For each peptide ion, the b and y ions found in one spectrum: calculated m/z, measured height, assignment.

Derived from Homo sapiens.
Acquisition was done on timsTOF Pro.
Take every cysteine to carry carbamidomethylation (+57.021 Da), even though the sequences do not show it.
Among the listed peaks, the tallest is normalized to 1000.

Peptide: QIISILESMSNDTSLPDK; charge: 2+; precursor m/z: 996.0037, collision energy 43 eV
[355.234, 323] "b3"
[359.193, 1000] "y3"
[442.266, 379] "b4"
[472.277, 477] "y4"
[660.356, 277] "y6"
[668.434, 338] "b6"
[775.383, 297] "y7"
[797.477, 287] "b7"
[889.426, 344] "y8"
[976.458, 374] "y9"
[1107.499, 256] "y10"
[1194.531, 190] "y11"
[1323.573, 415] "y12"

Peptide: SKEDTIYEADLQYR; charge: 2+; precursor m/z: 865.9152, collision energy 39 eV
[345.177, 833] "b3"
[460.204, 702] "b4"
[466.241, 1000] "y3"
[579.325, 228] "y4"
[674.336, 570] "b6"
[694.352, 482] "y5"
[765.389, 684] "y6"
[837.399, 500] "b7"
[894.432, 88] "y7"
[966.441, 544] "b8"
[1057.495, 412] "y8"
[1152.505, 219] "b10"
[1170.579, 746] "y9"
[1386.654, 746] "y11"
[1515.696, 579] "y12"

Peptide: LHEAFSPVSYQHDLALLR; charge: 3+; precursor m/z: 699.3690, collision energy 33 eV
[251.150, 344] "b2"
[380.193, 414] "b3"
[451.230, 410] "b4"
[472.324, 332] "y4"
[483.280, 361] "y8^2"
[585.408, 406] "y5"
[598.298, 176] "b5"
[608.328, 377] "y10^2"
[685.330, 209] "b6"
[700.435, 455] "y6"
[706.388, 324] "y12^2"
[749.904, 562] "y13^2"
[782.383, 197] "b7"
[823.438, 295] "y14^2"
[837.494, 644] "y7"
[858.957, 1000] "y15^2"
[881.452, 324] "b8"
[923.478, 713] "y16^2"
[965.553, 295] "y8"
[1131.547, 316] "b10"
[1259.605, 156] "b11"

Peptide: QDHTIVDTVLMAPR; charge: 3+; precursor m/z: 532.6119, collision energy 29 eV
[272.172, 344] "y2"
[343.209, 508] "y3"
[381.152, 309] "b3"
[455.717, 664] "b8^2"
[474.249, 511] "y4"
[482.199, 229] "b4"
[587.333, 1000] "y5"
[595.283, 221] "b5"
[686.402, 183] "y6"
[694.352, 588] "b6"
[787.449, 271] "y7"
[809.379, 374] "b7"
[902.476, 370] "y8"
[910.427, 405] "b8"
[1001.545, 454] "y9"
[1009.495, 198] "b9"
[1122.579, 260] "b10"

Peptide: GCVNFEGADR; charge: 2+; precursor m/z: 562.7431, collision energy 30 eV
[418.204, 592] "y4"
[547.247, 800] "y5"
[578.239, 592] "b5"
[694.315, 1000] "y6"
[808.358, 792] "y7"
[907.427, 854] "y8"

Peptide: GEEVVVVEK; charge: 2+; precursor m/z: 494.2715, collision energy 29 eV
[276.155, 881] "y2"
[316.114, 822] "b3"
[375.224, 792] "y3"
[415.182, 652] "b4"
[474.292, 1000] "y4"
[514.251, 511] "b5"
[573.361, 704] "y5"
[672.429, 526] "y6"
[801.472, 659] "y7"

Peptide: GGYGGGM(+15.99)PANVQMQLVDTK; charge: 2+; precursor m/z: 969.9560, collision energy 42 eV
[449.178, 442] "b6"
[462.256, 1000] "y4"
[596.213, 895] "b7"
[703.398, 695] "y6"
[764.303, 379] "b9"
[834.439, 389] "y7"
[1061.566, 916] "y9"
[1105.473, 631] "b12"
[1175.609, 600] "y10"
[1343.699, 558] "y12"

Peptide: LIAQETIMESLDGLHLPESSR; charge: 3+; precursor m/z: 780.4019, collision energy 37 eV
[227.175, 807] "b2"
[349.183, 667] "y3"
[426.271, 573] "b4"
[575.278, 560] "y5"
[720.360, 667] "y13^2"
[785.880, 693] "y14^2"
[825.421, 553] "y7"
[826.422, 567] "b15^2"
[842.422, 520] "y15^2"
[892.946, 1000] "y16^2"
[938.505, 500] "y8"
[957.467, 673] "y17^2"
[1057.015, 667] "y19^2"
[1110.554, 340] "y10"